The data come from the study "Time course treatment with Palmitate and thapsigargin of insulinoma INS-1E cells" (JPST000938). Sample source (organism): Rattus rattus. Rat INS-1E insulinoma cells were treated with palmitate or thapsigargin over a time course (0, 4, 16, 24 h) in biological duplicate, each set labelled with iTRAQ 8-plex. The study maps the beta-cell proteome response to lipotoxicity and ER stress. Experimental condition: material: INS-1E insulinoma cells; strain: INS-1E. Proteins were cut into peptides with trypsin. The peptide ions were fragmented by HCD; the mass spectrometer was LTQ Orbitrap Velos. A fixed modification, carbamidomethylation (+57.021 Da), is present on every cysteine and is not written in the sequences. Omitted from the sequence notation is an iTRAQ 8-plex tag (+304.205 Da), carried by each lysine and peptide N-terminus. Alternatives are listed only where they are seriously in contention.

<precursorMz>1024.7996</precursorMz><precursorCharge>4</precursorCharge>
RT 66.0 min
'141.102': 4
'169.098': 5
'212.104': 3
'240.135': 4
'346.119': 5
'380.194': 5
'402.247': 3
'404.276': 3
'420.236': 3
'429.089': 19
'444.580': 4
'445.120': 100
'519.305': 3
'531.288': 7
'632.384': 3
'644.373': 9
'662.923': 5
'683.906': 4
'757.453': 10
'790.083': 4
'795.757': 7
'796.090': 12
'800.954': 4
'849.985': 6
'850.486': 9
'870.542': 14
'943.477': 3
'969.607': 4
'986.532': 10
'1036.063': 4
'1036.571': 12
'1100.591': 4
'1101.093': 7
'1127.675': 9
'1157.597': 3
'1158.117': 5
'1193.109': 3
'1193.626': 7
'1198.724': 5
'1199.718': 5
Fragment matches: 402.247 y3 +NLR; 531.288 y4 +E; 644.373 y5 +L; 757.453 y6 +L; 870.542 y7 +I; 969.607 y8 +V; 1127.675 y10 +GT; 1198.724 y11 +A; 683.906 y13++ +PA; 420.236 b1 +D; 519.305 b2 +V; 632.384 b3 +L; 662.923 b6++ +FLK; 849.985 b9++ +DCV; 986.532 b12++ +GSE; 1036.063 b13++ +V; 1100.591 b14++ +E; 1157.597 b15++ +N; 1193.109 b16++ +A; 240.135 int(PAA); 346.119 int(NAC); 850.486 b9++ isotope; 1101.093 b14++ isotope; 1158.117 b15++ isotope; 1193.626 b16++ isotope; 1199.718 y11 isotope
First choice: DVLFLKDCVGSEVENACANPAAGTVILLENLR - secure
Monoisotopic mass: 4095.1594 Da
Mass error: +2.4 ppm
Share of listed intensity explained: 46%
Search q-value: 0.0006
Stretches of unproven order: F4-K6, D7-V9, G10-E12, C17-N19, P20-A21, G23-T24, N30-R32